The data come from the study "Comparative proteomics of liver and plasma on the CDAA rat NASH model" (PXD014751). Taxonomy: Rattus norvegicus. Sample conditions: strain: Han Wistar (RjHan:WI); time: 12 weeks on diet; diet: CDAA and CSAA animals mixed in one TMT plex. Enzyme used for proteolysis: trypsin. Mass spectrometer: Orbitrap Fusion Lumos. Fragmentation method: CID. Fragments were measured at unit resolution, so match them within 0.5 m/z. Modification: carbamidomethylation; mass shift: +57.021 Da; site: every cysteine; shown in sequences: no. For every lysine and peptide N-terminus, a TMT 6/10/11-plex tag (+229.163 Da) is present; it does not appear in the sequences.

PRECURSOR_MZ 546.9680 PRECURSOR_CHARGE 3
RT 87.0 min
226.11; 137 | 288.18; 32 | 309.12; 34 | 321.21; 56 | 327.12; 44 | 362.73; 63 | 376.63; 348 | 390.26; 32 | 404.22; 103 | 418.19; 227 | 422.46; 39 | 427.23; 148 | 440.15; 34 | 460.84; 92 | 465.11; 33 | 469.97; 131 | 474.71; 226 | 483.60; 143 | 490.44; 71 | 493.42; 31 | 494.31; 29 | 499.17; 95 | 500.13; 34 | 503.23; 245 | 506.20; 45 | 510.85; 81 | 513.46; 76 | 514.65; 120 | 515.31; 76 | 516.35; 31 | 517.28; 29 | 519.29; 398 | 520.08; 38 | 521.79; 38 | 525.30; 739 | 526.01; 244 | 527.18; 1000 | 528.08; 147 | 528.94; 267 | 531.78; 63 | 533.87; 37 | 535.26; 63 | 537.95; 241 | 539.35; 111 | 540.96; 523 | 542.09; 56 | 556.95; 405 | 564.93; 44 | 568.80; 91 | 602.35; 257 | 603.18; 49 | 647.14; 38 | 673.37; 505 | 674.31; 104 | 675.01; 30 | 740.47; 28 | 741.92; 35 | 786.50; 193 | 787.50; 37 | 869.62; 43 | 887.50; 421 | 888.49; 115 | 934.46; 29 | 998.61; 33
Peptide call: CHPQTIAVVQTR (confidence 0.99)
PTMs: only the fixed ones | Mass error: -3.2 ppm | Explained intensity: 60% | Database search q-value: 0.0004 | Precursor neutral mass: 1637.882 Da | Order taken from the database: P3-Q4, Q10-R12
Marked peaks:
404.22	y3
503.23	y4
602.35	y5
673.37	y6
786.50	y7
887.50	y8
556.95	y10^2
390.26	b1
527.18	b2
376.63	b4^2
427.23	b5^2
483.60	b6^2
519.29	b7^2
568.80	b8^2
474.71	b6-H2O^2
499.17	a2 or y9-H2O^2
540.96	p-H2O^3
528.08	b2 M+1
603.18	y5 M+1
674.31	y6 M+1
787.50	y7 M+1
888.49	y8 M+1